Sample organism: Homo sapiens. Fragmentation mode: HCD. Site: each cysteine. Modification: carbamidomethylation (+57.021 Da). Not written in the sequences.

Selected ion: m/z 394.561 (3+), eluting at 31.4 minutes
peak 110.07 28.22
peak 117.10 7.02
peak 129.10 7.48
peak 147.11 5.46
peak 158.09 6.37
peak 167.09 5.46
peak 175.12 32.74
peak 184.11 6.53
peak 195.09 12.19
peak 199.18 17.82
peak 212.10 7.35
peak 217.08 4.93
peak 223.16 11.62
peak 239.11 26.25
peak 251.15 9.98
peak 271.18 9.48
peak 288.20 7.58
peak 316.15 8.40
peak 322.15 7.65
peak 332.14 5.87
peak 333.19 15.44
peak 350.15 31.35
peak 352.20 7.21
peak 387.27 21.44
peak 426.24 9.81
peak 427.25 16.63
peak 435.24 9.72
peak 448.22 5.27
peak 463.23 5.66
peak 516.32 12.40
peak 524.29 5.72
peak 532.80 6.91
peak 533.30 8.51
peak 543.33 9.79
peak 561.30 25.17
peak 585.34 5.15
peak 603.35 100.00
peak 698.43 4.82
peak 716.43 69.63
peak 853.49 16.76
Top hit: VQTHISEVIR, 99%
PTMs: none | Formula: C51H88N16O16 | Explained intensity: 67% | Bond coverage: 7 of 9 | Protein match: Serine/threonine-protein phosphatase 6 regulatory subunit 2 (PPP6R2, O75170) | Residues: 496-505 | Taxon: Homo sapiens | Order not shown by the fragments: V1-T3
Assigned peaks: 110.07: Imm-H; 158.09: y1-NH3; 175.12: y1; 217.08: SE internal; 223.16: HI-CO internal; 239.11: TH internal; 251.15: HI internal; 271.18: y2-NH3; 288.20: y2; 316.15: SEV internal; 352.20: THI internal; 387.27: y3; 427.25: y7^2; 516.32: y4; 532.80: y9-H2O^2; 533.30: y9-H2O^2 M+1; 585.34: y5-H2O; 603.35: y5; 698.43: y6-H2O; 716.43: y6; 853.49: y7